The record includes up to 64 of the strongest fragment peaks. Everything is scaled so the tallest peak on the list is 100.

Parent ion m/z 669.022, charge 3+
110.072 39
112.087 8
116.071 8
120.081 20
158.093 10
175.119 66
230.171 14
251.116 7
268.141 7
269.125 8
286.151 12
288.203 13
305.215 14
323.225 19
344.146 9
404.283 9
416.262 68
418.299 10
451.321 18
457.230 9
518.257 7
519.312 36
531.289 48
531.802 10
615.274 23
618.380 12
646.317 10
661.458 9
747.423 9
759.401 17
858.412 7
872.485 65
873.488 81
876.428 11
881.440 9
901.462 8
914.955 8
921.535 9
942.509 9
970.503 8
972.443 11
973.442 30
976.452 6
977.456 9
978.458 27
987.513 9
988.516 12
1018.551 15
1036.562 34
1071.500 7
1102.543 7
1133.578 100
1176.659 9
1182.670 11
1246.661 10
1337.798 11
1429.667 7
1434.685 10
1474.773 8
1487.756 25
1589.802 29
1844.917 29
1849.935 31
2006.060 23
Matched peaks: 112.087 is immonium R-NH3, 158.093 is y1-NH3, 175.119 is y1, 286.151 is y2-NH3, 305.215 is whole tag, 344.146 is internal-DVE, 404.283 is b1, 416.262 is y3, 457.230 is internal-DN[Deamidated]LL, 519.312 is b2, 531.289 is y4, 618.380 is b3, 646.317 is y5, 747.423 is b4, 759.401 is y6, 872.485 is y7, 987.513 is y8, 1018.551 is b6, 1102.543 is y9, 1133.578 is b7, 1246.661 is b8, 1474.773 is b10, 1589.802 is b11
Possible identities:
  [TMTpro]-VDVERDN[Deamidated]LLDDLQR (very high)
Modifications: a TMTpro tag on the N-terminus and deamidation on N7
Calculated mass: 2004.0448 Da
Share of listed intensity explained: 47%
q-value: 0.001
From protein: Desmin (DES, P17661)
Protein positions: 176-189
Protein's organism: Homo sapiens
Stretches of unproven order: L12-Q13

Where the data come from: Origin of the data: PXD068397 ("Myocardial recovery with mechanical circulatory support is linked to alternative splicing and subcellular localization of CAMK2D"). Sample source (organism): Homo sapiens. Proteins were proteolysed with trypsin. Measurements were performed with Q Exactive HF-X as the instrument. The peak lists were processed by MaxQuant, which moves fragments of known charge to their 1+ m/z.